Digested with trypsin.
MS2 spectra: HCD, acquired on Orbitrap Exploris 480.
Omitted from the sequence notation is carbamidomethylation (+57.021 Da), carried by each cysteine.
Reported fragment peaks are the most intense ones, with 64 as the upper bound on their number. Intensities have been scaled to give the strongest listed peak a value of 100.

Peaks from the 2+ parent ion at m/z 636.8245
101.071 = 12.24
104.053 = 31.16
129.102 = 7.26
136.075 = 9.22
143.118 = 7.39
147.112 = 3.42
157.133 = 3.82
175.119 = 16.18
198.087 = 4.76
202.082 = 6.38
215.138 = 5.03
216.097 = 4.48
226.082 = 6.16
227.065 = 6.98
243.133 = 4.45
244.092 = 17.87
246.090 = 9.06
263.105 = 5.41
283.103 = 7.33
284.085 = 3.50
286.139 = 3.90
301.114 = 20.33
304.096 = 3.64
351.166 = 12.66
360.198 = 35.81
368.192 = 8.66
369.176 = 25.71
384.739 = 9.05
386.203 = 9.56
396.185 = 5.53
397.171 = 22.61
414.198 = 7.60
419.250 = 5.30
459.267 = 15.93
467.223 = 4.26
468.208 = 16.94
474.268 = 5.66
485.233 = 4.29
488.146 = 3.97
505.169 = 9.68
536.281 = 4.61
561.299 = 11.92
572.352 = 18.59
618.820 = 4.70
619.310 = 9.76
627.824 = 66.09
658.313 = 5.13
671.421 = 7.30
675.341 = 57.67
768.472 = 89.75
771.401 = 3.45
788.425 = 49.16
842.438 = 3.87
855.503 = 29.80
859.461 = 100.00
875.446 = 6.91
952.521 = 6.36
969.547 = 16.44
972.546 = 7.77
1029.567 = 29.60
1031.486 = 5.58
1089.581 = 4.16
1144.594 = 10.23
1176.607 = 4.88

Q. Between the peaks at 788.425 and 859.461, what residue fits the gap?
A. The residue mass of alanine (A) is 71.037, which matches the gap of 71.036.

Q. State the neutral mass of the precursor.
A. (m/z − 1.00728) × 2 = 1271.634 Da.

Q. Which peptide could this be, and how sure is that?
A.
1. QDGIAINSGLER | 90%

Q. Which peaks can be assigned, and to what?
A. 175.119 -> y1, 474.268 -> y4, 561.299 -> y5, 675.341 -> y6, 788.425 -> y7, 859.461 -> y8, 972.546 -> y9, 1029.567 -> y10, 1144.594 -> y11, 244.092 -> b2, 301.114 -> b3, 414.198 -> b4, 485.233 -> b5, 658.313 -> y6-NH3, 771.401 -> y7-NH3, 386.203 -> y7-NH3(2+), 842.438 -> y8-NH3, 226.082 -> b2-H2O, 227.065 -> b2-NH3, 283.103 -> b3-H2O, 284.085 -> b3-NH3, 396.185 -> b4-H2O, 397.171 -> b4-NH3, 467.223 -> b5-H2O, 468.208 -> b5-NH3, 101.071 -> a1, 216.097 -> a2, 627.824 -> parent-H2O(2+), 202.082 -> internal-NS, 215.138 -> internal-LE-CO, 243.133 -> internal-LE, 286.139 -> internal-DGI
Looks chimeric with: GDMNSPVLVGGAR/2 at m/z 636.82, with 304.096 -> b3, 360.198 -> y4, 459.267 -> y5, 505.169 -> b5, 572.352 -> y6, 671.421 -> y7, 768.472 -> y8, 855.503 -> y9, 969.547 -> y10